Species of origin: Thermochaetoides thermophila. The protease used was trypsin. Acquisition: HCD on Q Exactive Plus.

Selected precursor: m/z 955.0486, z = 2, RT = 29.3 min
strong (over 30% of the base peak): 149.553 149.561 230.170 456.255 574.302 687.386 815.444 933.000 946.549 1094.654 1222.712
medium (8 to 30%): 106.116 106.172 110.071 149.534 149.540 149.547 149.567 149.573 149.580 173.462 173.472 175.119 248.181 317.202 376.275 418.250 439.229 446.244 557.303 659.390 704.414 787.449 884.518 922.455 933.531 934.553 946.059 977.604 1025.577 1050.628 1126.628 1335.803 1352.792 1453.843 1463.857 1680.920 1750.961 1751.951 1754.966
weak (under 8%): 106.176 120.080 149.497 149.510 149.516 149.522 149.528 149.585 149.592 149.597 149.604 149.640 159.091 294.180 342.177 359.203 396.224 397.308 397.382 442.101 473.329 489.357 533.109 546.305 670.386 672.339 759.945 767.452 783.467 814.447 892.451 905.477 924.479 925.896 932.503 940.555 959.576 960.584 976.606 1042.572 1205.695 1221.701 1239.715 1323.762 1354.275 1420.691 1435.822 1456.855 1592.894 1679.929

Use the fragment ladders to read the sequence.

The precursor at m/z 955.0486 with charge 2+ has a neutral mass of 1908.083 Da.

y ladder as read from the C-terminus, with water plus a proton (19.018) as the base:
y1 175.119: +156.101 = R
y3 359.203: +184.084 = a gap, perhaps P + S
y4 456.255: +97.052 = P
y5 557.303: +101.048 = T
y6 670.386: +113.083 = L/I
y7 783.467: +113.081 = L/I
y8 884.518: +101.051 = T
y10 1094.654: +210.136 = a gap, perhaps L/I + P
y11 1222.712: +128.058 = Q
y12 1335.803: +113.091 = L/I
y13 1463.857: +128.054 = Q
y14 1592.894: +129.037 = E
Gap between the last y ion and the whole peptide (MH+): 316.20 = S with the terminal +229.16

b ladder from the N-terminus, baseline proton = 1.007:
b1 317.202: +316.195 = S with the terminal +229.16
b2 446.244: +129.042 = E
b3 574.302: +128.058 = Q
b4 687.386: +113.084 = L/I
b5 815.444: +128.058 = Q
b7 1025.577: +210.133 = a gap, perhaps L/I + P
b8 1126.628: +101.051 = T
b9 1239.715: +113.087 = L/I
b10 1352.792: +113.077 = L/I
b11 1453.843: +101.051 = T

Combined: (tmt)-SEQLQ[gap 210.133]TLLTP[gap 184.084]R. These steps give only the mass of each gap. L = Leu or Ile.

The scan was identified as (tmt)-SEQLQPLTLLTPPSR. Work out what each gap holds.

210.133 = PL (calculated 210.137)
184.084 = PS (calculated 184.085)
Total: 1908.088 Da calculated, 1908.083 Da from the precursor.

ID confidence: 99%
Interpreted peaks: y1 175.119 | y3 359.203 | y4 456.255 | y5 557.303 | y6 670.386 | y7 783.467 | y8 884.518 | y10 1094.654 | y11 1222.712 | y12 1335.803 | y13 1463.857 | y14 1592.894 | b1 317.202 | b2 446.244 | b3 574.302 | b4 687.386 | b5 815.444 | b7 1025.577 | b8 1126.628 | b9 1239.715 | b10 1352.792 | b11 1453.843 | y3-NH3 342.177 | y4-NH3 439.229 | y11-NH3 1205.695 | y12-H2O^2 659.390 | b9-H2O 1221.701 | b11-H2O 1435.822 | a2 418.250 | a3 546.305 | a5 787.449 | tag ion 230.170